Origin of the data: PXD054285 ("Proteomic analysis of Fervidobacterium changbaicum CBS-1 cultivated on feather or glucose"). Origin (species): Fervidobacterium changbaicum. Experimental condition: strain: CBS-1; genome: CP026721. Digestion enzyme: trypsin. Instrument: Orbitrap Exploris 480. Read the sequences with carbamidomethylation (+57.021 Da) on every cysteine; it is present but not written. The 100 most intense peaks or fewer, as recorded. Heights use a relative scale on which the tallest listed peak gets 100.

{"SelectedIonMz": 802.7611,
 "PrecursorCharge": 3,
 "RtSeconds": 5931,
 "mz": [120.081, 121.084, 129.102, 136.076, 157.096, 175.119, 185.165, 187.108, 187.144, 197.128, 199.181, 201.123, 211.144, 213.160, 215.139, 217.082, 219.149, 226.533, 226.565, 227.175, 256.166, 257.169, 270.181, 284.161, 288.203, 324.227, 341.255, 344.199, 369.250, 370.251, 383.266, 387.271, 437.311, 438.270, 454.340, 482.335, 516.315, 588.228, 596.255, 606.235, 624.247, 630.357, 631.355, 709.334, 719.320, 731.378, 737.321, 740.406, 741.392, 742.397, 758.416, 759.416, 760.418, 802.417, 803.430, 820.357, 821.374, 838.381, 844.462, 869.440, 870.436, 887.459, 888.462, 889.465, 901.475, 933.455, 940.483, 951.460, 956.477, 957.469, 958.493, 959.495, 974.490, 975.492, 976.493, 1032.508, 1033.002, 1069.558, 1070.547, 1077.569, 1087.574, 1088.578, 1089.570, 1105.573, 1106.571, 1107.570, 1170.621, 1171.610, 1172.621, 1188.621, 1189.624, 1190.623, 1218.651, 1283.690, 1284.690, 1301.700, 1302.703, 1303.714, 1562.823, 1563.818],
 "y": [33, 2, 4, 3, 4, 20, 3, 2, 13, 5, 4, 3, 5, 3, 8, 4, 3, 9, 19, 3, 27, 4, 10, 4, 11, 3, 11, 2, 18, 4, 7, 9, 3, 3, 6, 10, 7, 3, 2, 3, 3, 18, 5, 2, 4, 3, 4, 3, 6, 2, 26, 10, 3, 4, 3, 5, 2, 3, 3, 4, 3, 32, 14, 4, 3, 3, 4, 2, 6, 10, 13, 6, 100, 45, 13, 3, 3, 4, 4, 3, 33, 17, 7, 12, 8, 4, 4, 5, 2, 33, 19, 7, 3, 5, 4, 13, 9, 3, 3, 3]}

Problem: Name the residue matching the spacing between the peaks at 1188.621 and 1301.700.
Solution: The two peaks differ by 113.079; this matches leucine or isoleucine (L/I), residue mass 113.084.

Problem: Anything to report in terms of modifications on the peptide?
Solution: The answer is no.

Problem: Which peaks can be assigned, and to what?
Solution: {"120.081": "Imm-F", "121.084": "Imm-F isotope", "129.102": "a2", "157.096": "b2", "175.119": "y1", "185.165": "int. VL-CO", "187.144": "int. LT-CO", "197.128": "int. LT-H2O", "199.181": "int. LI-CO", "201.123": "int. IS", "213.160": "int. VL", "215.139": "int. LT", "217.082": "int. SE", "227.175": "int. LI", "256.166": "b3", "257.169": "b3 isotope", "270.181": "int. GVL", "288.203": "y2", "341.255": "a4", "369.250": "b4", "370.251": "b4 isotope", "383.266": "int. GVLI", "387.271": "y3", "454.340": "a5", "482.335": "b5", "516.315": "y4", "630.357": "y5", "631.355": "y5 isotope", "740.406": "y6-H2O", "741.392": "y6-NH3", "742.397": "y6-NH3 isotope", "758.416": "y6", "759.416": "y6 isotope", "760.418": "y6 2nd isotope", "844.462": "b9", "869.440": "y7-H2O", "870.436": "y7-H2O isotope", "887.459": "y7", "888.462": "y7 isotope", "889.465": "y7 2nd isotope", "901.475": "b10", "940.483": "b11-H2O", "956.477": "y8-H2O", "957.469": "y8-NH3", "974.490": "y8", "975.492": "y8 isotope", "976.493": "y8 2nd isotope", "1069.558": "y9-H2O", "1070.547": "y9-NH3", "1077.569": "a12", "1087.574": "y9", "1088.578": "y9 isotope", "1105.573": "b12", "1106.571": "b12 isotope", "1107.570": "b12 2nd isotope", "1170.621": "y10-H2O", "1188.621": "y10", "1189.624": "y10 isotope", "1190.623": "y10 2nd isotope", "1218.651": "b13", "1283.690": "y11-H2O", "1284.690": "y11-H2O isotope", "1301.700": "y11", "1302.703": "y11 isotope", "1303.714": "y11 2nd isotope", "1562.823": "y14", "1563.818": "y14 isotope"}

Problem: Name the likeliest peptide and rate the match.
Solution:
#1 VGVLISSGMGGFLTLSEQNEVLR, 99%

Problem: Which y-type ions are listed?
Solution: y1, y2, y3, y4, y5, y6, y7, y8, y9, y10, y11 and y14.

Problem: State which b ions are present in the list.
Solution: b2, b3, b4, b5, b9, b10, b12 and b13.

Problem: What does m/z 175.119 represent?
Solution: m/z 175.119: y1, the last residue (R), charge 1+.

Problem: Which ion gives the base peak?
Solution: The peak at m/z 974.490 is assigned to y8, which represents the last 8 residues (SEQNEVLR), charge 1+.